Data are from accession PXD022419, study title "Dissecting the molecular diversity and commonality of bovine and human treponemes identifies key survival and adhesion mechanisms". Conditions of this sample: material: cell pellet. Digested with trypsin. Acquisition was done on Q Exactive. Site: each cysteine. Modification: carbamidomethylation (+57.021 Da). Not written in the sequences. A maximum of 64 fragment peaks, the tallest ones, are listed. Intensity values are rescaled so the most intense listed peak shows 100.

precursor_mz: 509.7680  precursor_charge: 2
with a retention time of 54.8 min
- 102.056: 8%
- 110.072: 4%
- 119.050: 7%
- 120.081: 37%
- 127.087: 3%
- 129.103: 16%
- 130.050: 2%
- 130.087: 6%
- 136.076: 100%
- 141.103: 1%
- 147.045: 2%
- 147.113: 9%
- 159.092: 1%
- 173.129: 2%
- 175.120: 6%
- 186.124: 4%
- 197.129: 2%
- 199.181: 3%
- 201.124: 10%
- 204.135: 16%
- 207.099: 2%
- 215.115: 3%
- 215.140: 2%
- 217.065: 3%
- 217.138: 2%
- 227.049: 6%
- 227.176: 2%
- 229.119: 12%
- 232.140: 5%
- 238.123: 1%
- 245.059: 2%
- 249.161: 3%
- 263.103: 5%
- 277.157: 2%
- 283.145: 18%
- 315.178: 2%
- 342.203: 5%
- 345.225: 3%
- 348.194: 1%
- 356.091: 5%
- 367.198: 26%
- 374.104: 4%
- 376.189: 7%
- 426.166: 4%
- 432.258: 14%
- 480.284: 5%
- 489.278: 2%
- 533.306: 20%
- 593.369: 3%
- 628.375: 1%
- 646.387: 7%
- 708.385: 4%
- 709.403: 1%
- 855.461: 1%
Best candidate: YFDIIYGK
ID confidence: 0.99
Molecular formula: C51H71N9O13
Share of listed intensity explained: 71%
Bonds covered: 7 of 7
Protein match: Uncharacterized protein (FUT82_15435, A0A0B7GUU1)
Residues whose order the peaks leave open: none
Peak identities:
120.08  Imm-F
129.10  y_1-18
130.09  y_1-17
136.08  Imm-Y
147.11  y_1
186.12  y_2-18
199.18  internal II-28
201.12  internal DI-28
204.14  y_2
227.18  internal II
229.12  internal DI
249.16  internal IY-28
263.10  internal FD
277.16  internal IY
283.15  a_2
342.20  internal DII
367.20  y_3
376.19  internal FDI
426.17  b_3
480.28  y_4
593.37  y_5
708.39  y_6
855.46  y_7